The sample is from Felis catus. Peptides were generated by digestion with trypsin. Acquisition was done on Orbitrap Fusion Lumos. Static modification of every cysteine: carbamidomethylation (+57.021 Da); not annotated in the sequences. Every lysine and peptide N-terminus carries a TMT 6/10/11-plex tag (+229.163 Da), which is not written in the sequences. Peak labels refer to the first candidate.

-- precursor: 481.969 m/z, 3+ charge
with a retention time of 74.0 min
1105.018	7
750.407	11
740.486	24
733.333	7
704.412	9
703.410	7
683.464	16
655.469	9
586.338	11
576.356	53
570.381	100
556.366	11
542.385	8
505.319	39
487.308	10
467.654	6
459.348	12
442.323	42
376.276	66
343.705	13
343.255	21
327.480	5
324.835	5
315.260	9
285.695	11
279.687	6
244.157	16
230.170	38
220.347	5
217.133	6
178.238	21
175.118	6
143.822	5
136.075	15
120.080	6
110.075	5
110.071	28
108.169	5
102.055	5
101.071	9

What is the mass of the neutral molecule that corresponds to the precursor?
First m/z − 1.00728, then × 3: 1442.885 Da.

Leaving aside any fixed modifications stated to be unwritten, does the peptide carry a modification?
None.

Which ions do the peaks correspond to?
{"376.276": "y1 +K", "505.319": "y2 +E", "576.356": "y3 +A", "704.412": "y4 +Q", "343.255": "b1 +L", "442.323": "b2 +V", "570.381": "b3 +Q", "683.464": "b4 +L", "740.486": "b5 +G", "487.308": "y2-H2O", "244.157": "y2-H2O²⁺", "343.705": "y4-H2O²⁺", "315.260": "a1", "542.385": "a3", "655.469": "a4", "101.071": "imm(Q)", "102.055": "imm(E)", "230.170": "whole tag"}

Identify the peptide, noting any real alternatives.
LVQLGQAEK, 0.99

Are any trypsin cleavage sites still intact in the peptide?
No site was missed.

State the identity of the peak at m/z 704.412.
The peak at m/z 704.412 belongs to y4, i.e. the last 4 residues (QAEK), charge 1+.

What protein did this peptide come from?
Ubiquinone biosynthesis protein (COQ9, A0ABI7VW78), residues 265 to 273.

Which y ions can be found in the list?
y1, y2, y3 and y4.